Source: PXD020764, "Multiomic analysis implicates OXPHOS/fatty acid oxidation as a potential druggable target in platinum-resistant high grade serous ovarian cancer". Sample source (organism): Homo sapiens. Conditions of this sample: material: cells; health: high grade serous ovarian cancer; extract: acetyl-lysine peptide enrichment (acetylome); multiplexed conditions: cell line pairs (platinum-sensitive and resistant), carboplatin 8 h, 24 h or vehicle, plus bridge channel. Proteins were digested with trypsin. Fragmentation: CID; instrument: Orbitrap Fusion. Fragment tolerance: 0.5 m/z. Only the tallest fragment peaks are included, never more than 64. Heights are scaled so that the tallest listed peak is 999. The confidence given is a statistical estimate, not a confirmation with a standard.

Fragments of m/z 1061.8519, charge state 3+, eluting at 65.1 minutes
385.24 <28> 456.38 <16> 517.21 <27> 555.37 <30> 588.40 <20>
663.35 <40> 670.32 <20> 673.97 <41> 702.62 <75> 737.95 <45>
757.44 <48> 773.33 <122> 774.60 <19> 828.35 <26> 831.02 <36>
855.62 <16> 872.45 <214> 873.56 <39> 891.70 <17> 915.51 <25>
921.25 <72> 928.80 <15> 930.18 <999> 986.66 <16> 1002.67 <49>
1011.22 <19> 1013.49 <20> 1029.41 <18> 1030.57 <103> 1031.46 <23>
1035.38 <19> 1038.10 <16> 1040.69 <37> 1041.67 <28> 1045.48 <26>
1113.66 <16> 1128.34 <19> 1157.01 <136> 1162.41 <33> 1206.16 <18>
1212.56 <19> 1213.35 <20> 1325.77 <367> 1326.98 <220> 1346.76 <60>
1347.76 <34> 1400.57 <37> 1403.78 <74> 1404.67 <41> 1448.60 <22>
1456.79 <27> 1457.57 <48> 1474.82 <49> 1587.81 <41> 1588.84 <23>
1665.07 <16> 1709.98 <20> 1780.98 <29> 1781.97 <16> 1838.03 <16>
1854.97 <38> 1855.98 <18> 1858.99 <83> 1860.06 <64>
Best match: [+229.1629]-GTEAGQVGEPGIPTGEAGPSC[+57.0215]SSASDK[+42.0106]LPR
How sure: 0.99
Runners-up: none
Modifications: a TMT 6/10/11-plex tag on the N-terminus, carbamidomethylation on C21 and acetylation on K27
Calculated monoisotopic mass: 3182.5353 Da
Mass error: -0.4 ppm
Share of listed intensity explained: 72%
Bonds covered: 13 of 29
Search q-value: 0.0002
From protein: Protein phosphatase 1G (PPM1G, O15355)
Species: Homo sapiens
Observed mass: 3182.534 Da
Residues the ladder does not order: G1-A4, G5-Q6, G8-I12, P13-T14, G15-E16, P19-C21, S23-A24, S25-D26, L28-R30
Ions assigned: y18++ at 930.18, b12+ at 1325.77, b7+ or y17-H2O++ at 872.45, y23++ at 1157.01, b6+ at 773.33, a9+ at 1030.57, y18+ at 1858.99, y13++ at 702.62, y13+ at 1403.78, y18+ M+1 at 1860.06, y12+ at 1346.76, y9+ at 1002.67, y14+ at 1474.82, y6+ at 757.44, y14++ at 737.95, y12++ at 673.97, y13+ M+1 at 1404.67, b9-H2O+ at 1040.69, y16++ at 831.02, y12+ M+1 at 1347.76, y4+ at 555.37, b17+ at 1780.98, y3+ at 385.24, y8+ at 915.51, b16+ at 1709.98, b4+ at 588.40, b17+ M+1 at 1781.97, b18+ at 1838.03